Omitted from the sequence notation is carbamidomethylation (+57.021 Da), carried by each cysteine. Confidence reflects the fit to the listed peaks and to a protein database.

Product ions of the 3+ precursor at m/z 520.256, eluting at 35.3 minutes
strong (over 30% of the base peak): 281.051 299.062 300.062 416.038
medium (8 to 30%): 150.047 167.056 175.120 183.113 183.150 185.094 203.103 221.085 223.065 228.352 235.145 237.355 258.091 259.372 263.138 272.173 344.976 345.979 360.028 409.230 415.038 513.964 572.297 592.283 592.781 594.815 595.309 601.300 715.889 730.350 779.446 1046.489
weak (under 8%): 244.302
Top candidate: VYLHCTNVYHPR (highly likely, 90%)
PTMs: only the fixed ones
Elemental formula: C70H103N21O18S
Theoretical neutral mass: 1557.7511 Da
Share of listed intensity explained: 17%
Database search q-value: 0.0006
Protein's organism: Mus musculus
Measured neutral mass: 1557.746 Da
Order not fixed by the main ion series: C5-V8
Peaks accounted for: y1 = 175.12; a2 = 235.15; b2 = 263.14; y2 = 272.17; y3 = 409.23; y4 = 572.30; y9^2+ = 592.28; y9^2+ 13C = 592.78; y11^2+ = 730.35; y8 = 1046.49

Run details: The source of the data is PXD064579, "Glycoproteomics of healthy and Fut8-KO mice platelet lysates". The origin of the sample is Mus musculus. The sample: material: platelet lysate; extract: HILIC glycopeptide enrichment of tryptic peptides. Proteins were cut into peptides with trypsin. MS instrument: Orbitrap Exploris 480 | fragmentation: HCD.